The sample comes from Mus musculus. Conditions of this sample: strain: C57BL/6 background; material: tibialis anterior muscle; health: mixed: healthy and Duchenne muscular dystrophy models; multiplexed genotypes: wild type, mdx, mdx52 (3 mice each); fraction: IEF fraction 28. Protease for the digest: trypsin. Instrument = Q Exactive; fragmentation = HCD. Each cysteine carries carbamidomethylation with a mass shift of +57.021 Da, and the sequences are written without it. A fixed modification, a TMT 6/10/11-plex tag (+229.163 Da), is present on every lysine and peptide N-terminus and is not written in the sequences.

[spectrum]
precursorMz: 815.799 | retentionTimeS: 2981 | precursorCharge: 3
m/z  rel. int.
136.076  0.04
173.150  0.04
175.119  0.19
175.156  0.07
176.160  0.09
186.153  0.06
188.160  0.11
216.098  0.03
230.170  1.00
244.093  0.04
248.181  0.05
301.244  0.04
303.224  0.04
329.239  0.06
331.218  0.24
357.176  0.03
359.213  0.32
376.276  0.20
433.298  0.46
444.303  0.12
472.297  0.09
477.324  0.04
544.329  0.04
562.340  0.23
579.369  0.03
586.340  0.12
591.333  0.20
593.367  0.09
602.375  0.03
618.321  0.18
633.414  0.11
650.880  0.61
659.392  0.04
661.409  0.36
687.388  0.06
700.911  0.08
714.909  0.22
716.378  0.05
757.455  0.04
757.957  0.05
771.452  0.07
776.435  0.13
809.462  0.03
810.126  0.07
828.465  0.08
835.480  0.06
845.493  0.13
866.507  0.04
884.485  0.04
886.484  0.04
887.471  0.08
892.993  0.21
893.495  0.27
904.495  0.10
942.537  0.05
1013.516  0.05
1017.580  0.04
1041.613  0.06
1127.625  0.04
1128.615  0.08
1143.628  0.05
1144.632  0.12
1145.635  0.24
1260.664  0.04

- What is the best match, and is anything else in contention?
  - ELNELKDQIQDVEGK 99%

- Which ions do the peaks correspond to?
  y1 (376.276), y2 (433.298), y3 (562.340), y4 (661.409), y5 (776.435), y6 (904.495), y7 (1017.580), y8 (1145.635), y9 (1260.664), y10++ (809.462), b1 (359.213), b2 (472.297), b3 (586.340), b5 (828.465), b6++ (593.367), b7++ (650.880), b8++ (714.909), b9++ (771.452), b10++ (835.480), b11++ (892.993), y3-H2O (544.329), y6-H2O (886.484), y6-NH3 (887.471), y8-H2O (1127.625), y8-NH3 (1128.615), b11-NH3++ (884.485), a1 (331.218), a2 (444.303), prec-NH3+++ (810.126), int. NE-CO (216.098), int. NE (244.093), int. LNE (357.176), tag ion (230.170), b11++ iso1 (893.495)
Probable second peptide in the scan: VFDPVPDGVTK, 2+, precursor 816.47. Ions: y2 (477.324), b3 (591.333), y4 (633.414), y6 (845.493), y8 (1041.613)